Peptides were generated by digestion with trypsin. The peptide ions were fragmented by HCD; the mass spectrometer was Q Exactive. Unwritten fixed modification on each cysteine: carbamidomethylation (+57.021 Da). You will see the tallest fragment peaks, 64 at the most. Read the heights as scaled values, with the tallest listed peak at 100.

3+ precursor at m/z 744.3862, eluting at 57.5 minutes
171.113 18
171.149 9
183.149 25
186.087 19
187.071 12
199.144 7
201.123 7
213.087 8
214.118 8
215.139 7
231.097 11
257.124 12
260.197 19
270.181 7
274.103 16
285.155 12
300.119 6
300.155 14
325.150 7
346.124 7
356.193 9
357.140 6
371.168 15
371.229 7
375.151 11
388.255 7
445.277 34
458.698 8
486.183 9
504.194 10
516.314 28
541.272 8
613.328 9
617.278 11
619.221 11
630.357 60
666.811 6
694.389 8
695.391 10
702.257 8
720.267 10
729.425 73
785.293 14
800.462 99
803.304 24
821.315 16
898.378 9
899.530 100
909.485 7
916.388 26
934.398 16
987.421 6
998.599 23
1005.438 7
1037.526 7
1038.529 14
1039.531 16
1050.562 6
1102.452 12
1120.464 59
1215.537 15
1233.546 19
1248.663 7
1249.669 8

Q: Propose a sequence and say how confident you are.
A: SGETEDTTIADLVVAVNAGQIK
How sure: 99%
Alternatives: -

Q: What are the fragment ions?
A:
internal VA 171.11
internal VV-CO 171.15
internal NA 186.09
internal GE 187.07
internal VV 199.14
internal ET-H2O 213.09
internal VN 214.12
internal TI 215.14
internal ET 231.10
internal AGQ 257.12
y2 260.20
internal VVA 270.18
b3 274.10
internal AVN 285.16
internal IAD 300.16
internal TED 346.12
internal AVNA 356.19
b4-H2O 357.14
internal NAGQ 371.17
y3-NH3 371.23
b4 375.15
y3 388.26
y4 445.28
b5-H2O 486.18
b5 504.19
y5 516.31
y6-NH3 613.33
b6 619.22
y6 630.36
b7-H2O 702.26
b7 720.27
y7 729.43
y8 800.46
b8-H2O 803.30
b8 821.32
y9 899.53
b9-H2O 916.39
b9 934.40
b10-H2O 987.42
y10 998.60
b10 1005.44
b11-H2O 1102.45
b11 1120.46
b12-H2O 1215.54
b12 1233.55